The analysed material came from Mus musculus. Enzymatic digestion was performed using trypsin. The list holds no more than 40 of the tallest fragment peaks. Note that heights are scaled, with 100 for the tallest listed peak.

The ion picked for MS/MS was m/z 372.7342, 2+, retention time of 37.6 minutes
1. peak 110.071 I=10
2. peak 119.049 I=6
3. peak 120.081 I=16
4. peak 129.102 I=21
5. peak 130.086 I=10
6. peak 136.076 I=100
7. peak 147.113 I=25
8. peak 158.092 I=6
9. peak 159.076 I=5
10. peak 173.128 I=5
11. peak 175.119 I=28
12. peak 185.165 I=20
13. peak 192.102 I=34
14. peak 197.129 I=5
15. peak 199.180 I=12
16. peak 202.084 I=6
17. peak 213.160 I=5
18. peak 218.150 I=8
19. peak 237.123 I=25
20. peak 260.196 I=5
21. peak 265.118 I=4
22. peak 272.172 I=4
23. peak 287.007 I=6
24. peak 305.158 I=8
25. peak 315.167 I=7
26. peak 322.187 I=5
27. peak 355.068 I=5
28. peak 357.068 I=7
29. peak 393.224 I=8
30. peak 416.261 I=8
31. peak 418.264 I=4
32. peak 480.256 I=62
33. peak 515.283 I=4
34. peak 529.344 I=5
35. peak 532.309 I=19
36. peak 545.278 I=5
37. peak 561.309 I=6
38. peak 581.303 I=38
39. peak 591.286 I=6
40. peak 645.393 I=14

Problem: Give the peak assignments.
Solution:
129.102 → y1-H2O
130.086 → y1-NH3
147.113 → y1
185.165 → a2
213.160 → b2
218.150 → y2
418.264 → y4
515.283 → y5-NH3
532.309 → y5
645.393 → y6

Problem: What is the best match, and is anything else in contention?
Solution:
* VLNSLAK (prob. 0.98)